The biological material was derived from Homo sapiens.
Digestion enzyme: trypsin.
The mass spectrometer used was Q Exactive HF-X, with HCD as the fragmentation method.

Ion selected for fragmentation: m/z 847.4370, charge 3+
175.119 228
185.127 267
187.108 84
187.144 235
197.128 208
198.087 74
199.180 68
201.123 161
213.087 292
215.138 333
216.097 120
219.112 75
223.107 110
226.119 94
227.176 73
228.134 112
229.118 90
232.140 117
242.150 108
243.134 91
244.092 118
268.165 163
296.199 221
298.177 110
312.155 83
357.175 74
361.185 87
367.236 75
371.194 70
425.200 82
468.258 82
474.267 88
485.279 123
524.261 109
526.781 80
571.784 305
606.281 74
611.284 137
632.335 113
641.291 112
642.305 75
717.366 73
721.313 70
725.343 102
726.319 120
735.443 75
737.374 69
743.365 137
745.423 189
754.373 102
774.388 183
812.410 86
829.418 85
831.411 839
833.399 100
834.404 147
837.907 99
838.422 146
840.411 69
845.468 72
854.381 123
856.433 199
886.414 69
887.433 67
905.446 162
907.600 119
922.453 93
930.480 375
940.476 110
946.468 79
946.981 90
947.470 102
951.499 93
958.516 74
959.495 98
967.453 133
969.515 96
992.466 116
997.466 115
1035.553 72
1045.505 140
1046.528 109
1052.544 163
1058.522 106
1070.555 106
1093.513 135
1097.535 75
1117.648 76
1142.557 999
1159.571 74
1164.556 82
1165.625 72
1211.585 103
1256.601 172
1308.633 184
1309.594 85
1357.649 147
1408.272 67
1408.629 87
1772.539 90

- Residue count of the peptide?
  It has 24 residues.

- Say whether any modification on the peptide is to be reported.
  The answer is no.

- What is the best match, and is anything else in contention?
  LTVNEGEIITITNPDVGGGWLEGR
How sure: high

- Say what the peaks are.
  175.12 is y1, 232.14 is y2, 361.19 is y3, 474.27 is y4, 717.37 is y6, 774.39 is y7, 831.41 is y8, 930.48 is y9, 1045.51 is y10, 1142.56 is y11, 571.78 is y11++, 1256.60 is y12, 1357.65 is y13, 215.14 is b2, 856.43 is b8, 969.52 is b9, 197.13 is b2-H2O, 296.20 is b3-H2O, 725.34 is b7-H2O, 838.42 is b8-H2O, 187.14 is a2, 198.09 is internal TN-H2O, 199.18 is internal II-CO, 201.12 is internal TV, 213.09 is internal PD, 216.10 is internal TN, 227.18 is internal II, 243.13 is internal EI, 244.09 is internal NE, 312.16 is internal PDV

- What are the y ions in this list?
  y1, y2, y3, y4, y6, y7, y8, y9, y10, y11, y12 and y13.

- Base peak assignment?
  Ion y11 is the peak at m/z 1142.557: the last 11 residues (PDVGGGWLEGR), charge 1+.

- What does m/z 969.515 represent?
  At m/z 969.515: b9, corresponding to the first 9 residues (LTVNEGEII), charge 1+.

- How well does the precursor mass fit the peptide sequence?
  The m/z should be 847.4379 in theory, so the error is -1.0 ppm.